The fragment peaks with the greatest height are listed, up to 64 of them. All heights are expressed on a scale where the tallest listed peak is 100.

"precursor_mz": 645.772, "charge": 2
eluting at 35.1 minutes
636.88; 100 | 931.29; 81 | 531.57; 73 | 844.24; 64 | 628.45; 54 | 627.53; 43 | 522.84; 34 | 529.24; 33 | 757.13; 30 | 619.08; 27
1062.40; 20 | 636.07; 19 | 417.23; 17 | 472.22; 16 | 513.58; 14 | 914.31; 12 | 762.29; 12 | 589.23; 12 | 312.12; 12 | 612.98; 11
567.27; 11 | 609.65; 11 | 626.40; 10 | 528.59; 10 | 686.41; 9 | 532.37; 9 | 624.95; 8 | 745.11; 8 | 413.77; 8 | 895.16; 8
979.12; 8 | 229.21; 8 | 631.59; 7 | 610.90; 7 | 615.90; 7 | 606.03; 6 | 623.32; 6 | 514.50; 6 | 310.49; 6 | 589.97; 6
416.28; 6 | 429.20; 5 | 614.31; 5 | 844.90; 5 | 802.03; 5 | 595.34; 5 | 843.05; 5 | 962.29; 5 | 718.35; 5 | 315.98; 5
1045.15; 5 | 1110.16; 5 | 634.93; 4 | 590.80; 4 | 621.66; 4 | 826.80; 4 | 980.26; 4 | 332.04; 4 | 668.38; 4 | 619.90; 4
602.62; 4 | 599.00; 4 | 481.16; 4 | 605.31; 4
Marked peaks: {"y(2)": 312.12, "y(3)": 472.22, "y(4)": 529.24, "y(7)": 844.24, "y(8)": 931.29, "y(9)": 1062.40, "y(9)++": 531.57, "y(10)++": 589.23, "b(2)": 229.21, "b(7)": 762.29, "y(8)-NH3": 914.31, "y(9)-H2O++": 522.84, "b(4)-H2O": 429.20, "b(9)-NH3": 962.29, "a(3)": 332.04, "parent-H2O++": 636.88}
ID: IDMSSNNGC[Carbamidomethyl]MR[Label:13C(6)]
Estimated probability: 99%
Close rivals: nothing close
Chemical formula: C41[13C]6H81N17O19S3 | Calculated mass: 1289.5258 Da | Intensity explained: 52% | Bonds covered: 7 of 10 | Protein's organism: Mus musculus | Measured neutral mass: 1289.529 Da | Stretches of unproven order: S5-N7, M10-R11

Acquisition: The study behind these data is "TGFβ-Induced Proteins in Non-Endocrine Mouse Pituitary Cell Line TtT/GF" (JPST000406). The sample under study is from Mus musculus. Sample details: strain: TtT/GF; material: cultured cells; silac mix: vehicle (light) and SB431542 TGFβ receptor I inhibitor (heavy); fraction: fraction 11. Cleaved with trypsin. Spectrometer: LTQ Orbitrap. MS2 resolution: low (0.5 m/z tolerance).